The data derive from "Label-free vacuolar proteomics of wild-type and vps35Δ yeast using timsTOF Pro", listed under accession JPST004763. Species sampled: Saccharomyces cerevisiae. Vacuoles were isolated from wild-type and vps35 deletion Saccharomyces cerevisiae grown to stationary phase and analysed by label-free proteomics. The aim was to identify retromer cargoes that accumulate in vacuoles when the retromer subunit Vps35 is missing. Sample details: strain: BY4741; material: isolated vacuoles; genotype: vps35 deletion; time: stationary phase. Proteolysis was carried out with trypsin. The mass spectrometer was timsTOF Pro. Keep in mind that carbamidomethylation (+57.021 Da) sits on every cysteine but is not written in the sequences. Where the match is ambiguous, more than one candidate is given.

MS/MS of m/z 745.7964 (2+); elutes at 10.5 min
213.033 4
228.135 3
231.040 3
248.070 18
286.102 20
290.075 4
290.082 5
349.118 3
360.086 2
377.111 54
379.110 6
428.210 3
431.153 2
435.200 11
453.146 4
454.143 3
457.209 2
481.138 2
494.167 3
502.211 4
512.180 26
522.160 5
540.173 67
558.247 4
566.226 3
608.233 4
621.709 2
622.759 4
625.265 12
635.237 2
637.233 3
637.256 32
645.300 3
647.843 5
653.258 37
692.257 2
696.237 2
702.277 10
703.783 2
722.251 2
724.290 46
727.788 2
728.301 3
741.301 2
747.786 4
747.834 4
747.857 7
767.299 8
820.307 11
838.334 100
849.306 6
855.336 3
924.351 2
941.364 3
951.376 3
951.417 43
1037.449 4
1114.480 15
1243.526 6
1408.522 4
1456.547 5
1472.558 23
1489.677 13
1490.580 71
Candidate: SCEYINSSDEMR (confidence 0.99)
Modified residues: only the fixed ones | Protein match: Killer toxin-resistance protein 5 (KRE5, P22023) | Organism: Saccharomyces cerevisiae | Observed mass: 1489.578 Da | Order not fixed by the main ion series: E10-R12
What each peak is: 228.135 (int IN), 248.070 (b2), 290.082 (int CE), 349.118 (a3), 377.111 (b3), 435.200 (y3), 512.180 (a4), 522.160 (b4-H2O), 540.173 (b4), 566.226 (int CEYI), 625.265 (a5), 637.256 (y5), 653.258 (b5), 702.277 (y11++), 724.290 (y6), 767.299 (b6), 838.334 (y7), 941.364 (b8), 951.417 (y8), 1114.480 (y9), 1243.526 (y10), 1490.580 (precursor)